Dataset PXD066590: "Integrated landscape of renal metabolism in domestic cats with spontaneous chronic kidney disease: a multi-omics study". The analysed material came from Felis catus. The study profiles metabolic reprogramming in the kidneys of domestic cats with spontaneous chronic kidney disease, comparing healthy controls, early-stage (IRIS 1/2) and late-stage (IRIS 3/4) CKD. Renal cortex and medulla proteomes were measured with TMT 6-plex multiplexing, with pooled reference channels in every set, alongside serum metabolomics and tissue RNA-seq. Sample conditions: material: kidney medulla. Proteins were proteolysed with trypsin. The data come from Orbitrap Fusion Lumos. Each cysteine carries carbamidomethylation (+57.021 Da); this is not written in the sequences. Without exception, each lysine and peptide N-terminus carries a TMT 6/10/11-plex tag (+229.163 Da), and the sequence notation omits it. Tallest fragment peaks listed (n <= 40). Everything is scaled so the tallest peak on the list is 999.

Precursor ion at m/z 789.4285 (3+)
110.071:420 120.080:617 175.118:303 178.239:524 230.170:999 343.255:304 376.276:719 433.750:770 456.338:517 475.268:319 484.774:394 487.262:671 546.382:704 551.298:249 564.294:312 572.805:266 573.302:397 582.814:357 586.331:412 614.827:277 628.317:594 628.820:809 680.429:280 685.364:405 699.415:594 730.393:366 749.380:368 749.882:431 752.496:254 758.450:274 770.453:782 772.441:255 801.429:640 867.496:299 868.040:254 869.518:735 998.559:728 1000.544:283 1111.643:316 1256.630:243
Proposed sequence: LLHSADTCQLEVALVGASPR [near certain]
Elemental formula: C99[13C]4H173N28[15N]O32S | Monoisotopic mass: 2365.2627 Da | Precursor error: +0.4 ppm | Protein's organism: Felis catus | Precursor neutral mass: 2365.264 Da | Order not fixed by the main ion series: H3-S4, A5-D6, T7-C8, G16-P19
Annotated peaks: 230.170 (tag ion) | 628.820 (b9++ 13C) | 770.453 (y8) | 433.750 (b6++) | 869.518 (y9) | 998.559 (y10) | 487.262 (y5) | 628.317 (b9++) | 699.415 (y7) | 456.338 (b2) | 749.882 (b11++ 13C) | 110.071 (imm H) | 586.331 (y6) | 749.380 (b11++) | 475.268 (b7-H2O++) | 1111.643 (y11) | 564.294 (b8++) | 343.255 (b1) | 175.118 (y1) | 680.429 (b4)